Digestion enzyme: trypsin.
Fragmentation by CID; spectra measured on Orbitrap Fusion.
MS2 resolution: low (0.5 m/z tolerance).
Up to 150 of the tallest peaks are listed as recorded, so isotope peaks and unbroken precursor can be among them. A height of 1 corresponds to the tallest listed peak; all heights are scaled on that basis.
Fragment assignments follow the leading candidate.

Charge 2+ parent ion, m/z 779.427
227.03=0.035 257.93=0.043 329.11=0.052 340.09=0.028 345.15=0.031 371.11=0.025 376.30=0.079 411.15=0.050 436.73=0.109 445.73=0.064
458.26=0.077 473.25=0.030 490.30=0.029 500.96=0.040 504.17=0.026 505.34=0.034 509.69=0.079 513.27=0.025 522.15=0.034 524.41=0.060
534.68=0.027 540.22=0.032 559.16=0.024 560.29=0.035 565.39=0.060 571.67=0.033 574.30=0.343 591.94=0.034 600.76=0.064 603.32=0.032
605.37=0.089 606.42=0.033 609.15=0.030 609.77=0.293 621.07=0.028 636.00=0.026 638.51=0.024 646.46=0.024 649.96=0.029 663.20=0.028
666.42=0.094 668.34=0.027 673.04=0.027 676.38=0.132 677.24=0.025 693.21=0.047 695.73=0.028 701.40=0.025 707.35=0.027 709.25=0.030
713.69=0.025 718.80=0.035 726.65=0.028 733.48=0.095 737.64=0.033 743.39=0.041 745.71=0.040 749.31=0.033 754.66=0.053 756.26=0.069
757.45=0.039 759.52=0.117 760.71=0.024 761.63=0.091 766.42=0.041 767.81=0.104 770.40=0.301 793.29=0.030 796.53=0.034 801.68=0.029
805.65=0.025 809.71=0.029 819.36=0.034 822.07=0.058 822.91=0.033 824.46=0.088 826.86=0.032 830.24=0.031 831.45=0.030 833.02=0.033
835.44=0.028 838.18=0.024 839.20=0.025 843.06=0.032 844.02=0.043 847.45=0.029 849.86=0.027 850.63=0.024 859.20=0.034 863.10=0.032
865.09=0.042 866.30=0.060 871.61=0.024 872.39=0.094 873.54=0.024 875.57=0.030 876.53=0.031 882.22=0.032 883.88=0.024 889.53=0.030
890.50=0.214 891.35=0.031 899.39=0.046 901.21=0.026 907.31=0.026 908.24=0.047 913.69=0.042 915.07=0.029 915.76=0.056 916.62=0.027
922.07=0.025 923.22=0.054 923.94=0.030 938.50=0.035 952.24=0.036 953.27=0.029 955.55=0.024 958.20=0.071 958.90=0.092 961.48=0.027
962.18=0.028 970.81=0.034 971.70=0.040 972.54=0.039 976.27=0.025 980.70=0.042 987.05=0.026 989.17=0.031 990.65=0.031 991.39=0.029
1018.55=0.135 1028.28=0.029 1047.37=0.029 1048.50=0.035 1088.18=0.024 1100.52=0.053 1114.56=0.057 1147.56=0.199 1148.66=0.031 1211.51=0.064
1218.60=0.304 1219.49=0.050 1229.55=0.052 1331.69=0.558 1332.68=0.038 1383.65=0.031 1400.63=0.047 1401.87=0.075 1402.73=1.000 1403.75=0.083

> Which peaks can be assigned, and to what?
y2+ = 227.03, y3+ = 340.09, y4+ = 411.15, y5+ = 540.22, y6+ = 668.34, y10+ = 1100.52, y11+ = 1229.55, b2+ = 458.26, b3+ = 605.37, b4+ = 676.38, b6+ = 890.50, b7+ = 1018.55, b8+ = 1147.56, b9+ = 1218.60, b10+ = 1331.69, b11+ = 1402.73, b5-H2O+ = 759.52, b6-H2O+ = 872.39, precursor-H2O++ = 770.40, b3+ 13C = 606.42, b4+ 13C = 677.24, b5-H2O+ 13C = 760.71, b6-H2O+ 13C = 873.54, b6+ 13C = 891.35, b8+ 13C = 1148.66, b9+ 13C = 1219.49, b10+ 13C = 1332.68, b11+ 13C = 1403.75

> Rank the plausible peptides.
(+229.16)-VEFATLQEALAH
Match confidence: high, 99%

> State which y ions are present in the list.
y2, y3, y4, y5, y6, y10 and y11.

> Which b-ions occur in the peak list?
b2, b3, b4, b6, b7, b8, b9, b10 and b11.

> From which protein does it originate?
Nuclear mitotic apparatus protein 1 (NUMA1, Q14980), residues 1043 to 1054.

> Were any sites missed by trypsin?
It has none.